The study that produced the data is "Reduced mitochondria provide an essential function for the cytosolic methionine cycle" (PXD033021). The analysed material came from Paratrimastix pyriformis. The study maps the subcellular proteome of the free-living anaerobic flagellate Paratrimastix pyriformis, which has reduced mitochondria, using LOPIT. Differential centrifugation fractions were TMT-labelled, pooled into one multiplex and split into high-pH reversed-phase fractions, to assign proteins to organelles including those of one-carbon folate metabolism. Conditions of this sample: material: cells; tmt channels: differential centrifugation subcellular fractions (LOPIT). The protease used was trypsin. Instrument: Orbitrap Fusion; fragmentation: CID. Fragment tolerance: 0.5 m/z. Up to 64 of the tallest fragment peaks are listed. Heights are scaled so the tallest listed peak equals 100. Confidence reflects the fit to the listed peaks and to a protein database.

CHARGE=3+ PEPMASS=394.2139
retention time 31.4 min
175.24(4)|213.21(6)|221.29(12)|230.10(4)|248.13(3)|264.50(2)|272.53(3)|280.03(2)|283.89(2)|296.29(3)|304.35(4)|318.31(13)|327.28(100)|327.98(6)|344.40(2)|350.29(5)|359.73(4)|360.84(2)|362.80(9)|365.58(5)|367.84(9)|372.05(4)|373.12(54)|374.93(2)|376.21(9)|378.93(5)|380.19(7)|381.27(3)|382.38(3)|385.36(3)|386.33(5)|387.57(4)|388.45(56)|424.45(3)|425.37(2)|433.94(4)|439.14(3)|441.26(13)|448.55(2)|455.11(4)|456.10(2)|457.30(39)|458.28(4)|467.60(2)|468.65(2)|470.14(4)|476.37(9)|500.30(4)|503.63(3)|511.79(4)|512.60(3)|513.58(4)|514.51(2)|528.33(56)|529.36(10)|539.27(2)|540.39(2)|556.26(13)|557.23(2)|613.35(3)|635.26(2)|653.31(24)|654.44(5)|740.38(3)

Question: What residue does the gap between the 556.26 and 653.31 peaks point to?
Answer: The two peaks differ by 97.05; this matches proline (P), residue mass 97.05.

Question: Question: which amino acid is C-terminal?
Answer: Arginine, R.

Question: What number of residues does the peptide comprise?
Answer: 9 residues in total.

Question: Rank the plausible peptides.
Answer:
  [TMT6plex]-GVAAPDHER, 99%

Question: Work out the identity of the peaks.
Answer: 441.26: y3+ | 221.29: y3++ | 556.26: y4+ | 653.31: y5+ | 327.28: y5++ | 362.80: y6++ | 386.33: b2+ | 457.30: b3+ | 528.33: b4+ | 740.38: b6+ | 318.31: y5-H2O++ | 388.45: prec-H2O+++ | 458.28: b3+ 13C | 529.36: b4+ 13C | 557.23: y4+ 13C | 654.44: y5+ 13C

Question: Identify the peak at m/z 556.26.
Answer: Peak m/z 556.26 -> y4+: the last 4 residues (DHER), charge 1+.

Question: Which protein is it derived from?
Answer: lipoate--protein ligase (PAPYR_4362, A0ABQ8UK84), residues 257 to 265 (shared; other genes: 1).

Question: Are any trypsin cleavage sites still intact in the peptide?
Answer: Zero missed sites.

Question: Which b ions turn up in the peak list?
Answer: b2, b3, b4 and b6.